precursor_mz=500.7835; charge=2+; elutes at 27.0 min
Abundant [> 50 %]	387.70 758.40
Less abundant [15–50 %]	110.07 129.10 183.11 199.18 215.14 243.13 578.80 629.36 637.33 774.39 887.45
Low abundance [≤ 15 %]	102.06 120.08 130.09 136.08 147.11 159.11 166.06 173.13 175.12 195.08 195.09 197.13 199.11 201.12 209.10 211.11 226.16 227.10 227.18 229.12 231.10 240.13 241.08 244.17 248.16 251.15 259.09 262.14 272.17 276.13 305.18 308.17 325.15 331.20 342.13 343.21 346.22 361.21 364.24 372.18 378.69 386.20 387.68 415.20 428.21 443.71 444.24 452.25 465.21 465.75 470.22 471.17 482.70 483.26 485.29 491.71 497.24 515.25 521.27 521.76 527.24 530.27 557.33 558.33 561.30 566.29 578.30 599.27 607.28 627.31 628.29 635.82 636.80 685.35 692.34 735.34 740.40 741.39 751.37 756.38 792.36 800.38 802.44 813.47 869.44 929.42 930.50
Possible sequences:
1. LIHANFGTK, probability 99%
Formula: C46H73N13O12 | Backbone bonds with an ion: 8 of 8 | Order taken from the database: none
Explained peaks:
imm(H) 110.07
imm(F) 120.08
y1-H2O 129.10
y1-NH3 130.09
y1 147.11
a2 199.18
b2 227.18
y2 248.16
y3 305.18
b3-H2O 346.22
b3 364.24
y7-H2O(2+) 378.69
y7(2+) 387.70
y8(2+) 444.24
y4 452.25
internal HANF 470.22
y5 566.29
y6 637.33
y7-H2O 756.38
y7 774.39
Probable second peptide in the scan: IEEALNSPK [z=2] - b2 243.13, y2 244.17, y3 331.20, b3 372.18, y5 558.33, y6 629.36, y7 758.40, y8 887.45

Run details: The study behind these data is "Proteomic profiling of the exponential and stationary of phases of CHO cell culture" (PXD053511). Taxon: Cricetulus griseus. A non-antibody-producing CHO-K1GS cell line was grown in shake flasks to compare the proteome of exponential and stationary growth phases. Cells were harvested at 96 h (exponential, n = 4 flasks) and at 168 h (stationary, n = 4 flasks) after seeding. Recorded for this sample: strain: CHO-K1GS (non-antibody producing); material: cell pellet; medium: CD FortiCHO with 4 mM L-glutamine; treatment: cycloheximide before harvest; dose: 100 µg/ml for 5 min; time: 96 h (exponential phase). The peptides result from digestion with trypsin. The peptide ions were fragmented by HCD; the mass spectrometer was Orbitrap Eclipse.